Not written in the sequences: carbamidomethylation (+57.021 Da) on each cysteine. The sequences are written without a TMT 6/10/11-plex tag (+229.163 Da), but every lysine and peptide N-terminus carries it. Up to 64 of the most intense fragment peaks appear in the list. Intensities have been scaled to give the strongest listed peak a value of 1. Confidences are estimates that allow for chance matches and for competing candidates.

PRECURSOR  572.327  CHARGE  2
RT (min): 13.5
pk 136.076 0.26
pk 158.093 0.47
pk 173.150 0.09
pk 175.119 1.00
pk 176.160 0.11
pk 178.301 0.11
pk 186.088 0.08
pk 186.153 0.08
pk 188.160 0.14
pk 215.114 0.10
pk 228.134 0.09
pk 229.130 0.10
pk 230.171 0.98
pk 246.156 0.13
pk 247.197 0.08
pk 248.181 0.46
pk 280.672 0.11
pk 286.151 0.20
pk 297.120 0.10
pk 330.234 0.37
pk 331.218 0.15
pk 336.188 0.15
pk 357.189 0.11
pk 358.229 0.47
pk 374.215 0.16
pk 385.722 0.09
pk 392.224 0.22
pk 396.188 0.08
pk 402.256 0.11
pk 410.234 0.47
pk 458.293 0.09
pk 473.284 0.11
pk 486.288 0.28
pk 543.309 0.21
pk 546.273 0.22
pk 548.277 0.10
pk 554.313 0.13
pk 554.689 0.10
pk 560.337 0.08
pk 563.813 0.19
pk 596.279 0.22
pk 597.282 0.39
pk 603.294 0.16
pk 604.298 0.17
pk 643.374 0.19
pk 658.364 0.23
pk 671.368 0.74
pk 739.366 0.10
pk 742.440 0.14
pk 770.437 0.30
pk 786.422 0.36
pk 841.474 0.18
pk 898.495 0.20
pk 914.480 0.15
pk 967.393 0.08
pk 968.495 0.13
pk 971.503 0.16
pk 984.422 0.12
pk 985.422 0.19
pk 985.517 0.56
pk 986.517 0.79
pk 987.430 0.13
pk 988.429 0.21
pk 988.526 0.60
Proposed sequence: QQGQVAGAR [confident, 99%]
Mods: only the fixed ones | Intensity explained: 48% | Bond coverage: 8 of 8 | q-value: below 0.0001 | Source protein: Protein bassoon (Bsn, O88737) | Residues: 1211-1219
Peaks accounted for: {"158.093": "y1-NH3", "175.119": "y1", "228.134": "VAG internal", "229.130": "y2-NH3", "230.171": "whole tag", "246.156": "y2", "286.151": "y3-NH3", "330.234": "a1", "357.189": "y4-NH3", "358.229": "b1", "374.215": "y4", "458.293": "a2", "473.284": "y5", "486.288": "b2", "543.309": "b3", "563.813": "p-NH3^2", "643.374": "a4", "658.364": "y7", "671.368": "b4", "742.440": "a5", "770.437": "b5", "786.422": "y8", "841.474": "b6", "898.495": "b7"}

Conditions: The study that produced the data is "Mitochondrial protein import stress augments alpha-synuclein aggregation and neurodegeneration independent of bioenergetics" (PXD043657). Derived from Mus musculus. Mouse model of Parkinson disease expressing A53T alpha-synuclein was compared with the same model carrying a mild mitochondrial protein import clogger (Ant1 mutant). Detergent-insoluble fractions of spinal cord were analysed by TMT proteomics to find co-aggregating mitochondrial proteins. Conditions of this sample: material: spinal cord, Triton X-100 insoluble fraction; extract: 0.5% Triton X-100 insoluble fraction. The proteins were cleaved with trypsin. Spectra were acquired on Orbitrap Fusion Lumos.